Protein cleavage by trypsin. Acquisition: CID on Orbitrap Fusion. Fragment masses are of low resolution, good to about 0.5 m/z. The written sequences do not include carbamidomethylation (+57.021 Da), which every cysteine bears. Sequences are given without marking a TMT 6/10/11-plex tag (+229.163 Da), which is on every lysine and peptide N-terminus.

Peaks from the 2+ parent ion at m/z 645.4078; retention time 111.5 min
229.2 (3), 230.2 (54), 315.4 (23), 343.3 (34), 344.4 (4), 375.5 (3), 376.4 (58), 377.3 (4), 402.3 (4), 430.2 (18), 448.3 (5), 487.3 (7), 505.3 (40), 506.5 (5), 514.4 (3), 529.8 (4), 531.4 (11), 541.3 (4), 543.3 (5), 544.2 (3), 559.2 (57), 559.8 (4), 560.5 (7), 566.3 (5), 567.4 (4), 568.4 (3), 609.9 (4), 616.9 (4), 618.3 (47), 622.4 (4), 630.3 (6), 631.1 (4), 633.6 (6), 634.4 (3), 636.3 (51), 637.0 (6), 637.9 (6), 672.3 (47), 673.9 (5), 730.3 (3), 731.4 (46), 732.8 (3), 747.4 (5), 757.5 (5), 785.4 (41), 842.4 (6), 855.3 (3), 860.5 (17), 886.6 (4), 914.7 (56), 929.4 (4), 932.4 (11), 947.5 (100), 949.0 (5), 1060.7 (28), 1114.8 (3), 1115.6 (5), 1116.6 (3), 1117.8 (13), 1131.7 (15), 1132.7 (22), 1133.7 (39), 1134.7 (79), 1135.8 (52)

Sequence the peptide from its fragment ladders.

Taking the precursor at m/z 645.4078 with its charge of 2+, we get a neutral mass of 1288.801 Da.

The y-ion series, read from the C-terminus, with a start of 19.018 (water plus a proton):
y1 376.4: +357.4 = K(+229.16)
y2 505.3: +128.9 = E
y3 618.3: +113.0 = L/I
y4 731.4: +113.1 = L/I
y5 860.5: +129.1 = E
y6 947.5: +87.0 = S
The gap from the last y ion to the whole peptide (MH+) is 342.3, which corresponds to L/I with the terminal +229.16

b series, read from the N-terminus, starting from a proton (1.007):
b1 343.3: +342.3 = L/I with the terminal +229.16
b2 430.2: +86.9 = S
b3 559.2: +129.0 = E
b4 672.3: +113.1 = L/I
b5 785.4: +113.1 = L/I
Subtracting water and the last b ion from MH+: 486.4 = maybe E + K(+229.16); order not shown

The peptide matched here is LSELLEK; its mass is calculated as 1288.801 Da. The mass differences alone cannot distinguish L from I.

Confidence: 0.99
Peaks accounted for:
ion	m/z
a1	315.4
b1	343.3
y1	376.4
y1 M+1	377.3
a2	402.3
b2	430.2
y2-H2O	487.3
y2	505.3
a3	531.4
b3-H2O	541.3
b3	559.2
y3	618.3
precursor-H2O^2+	636.3
b4	672.3
y4	731.4
b5	785.4
y5-H2O	842.4
y5	860.5
y6	947.5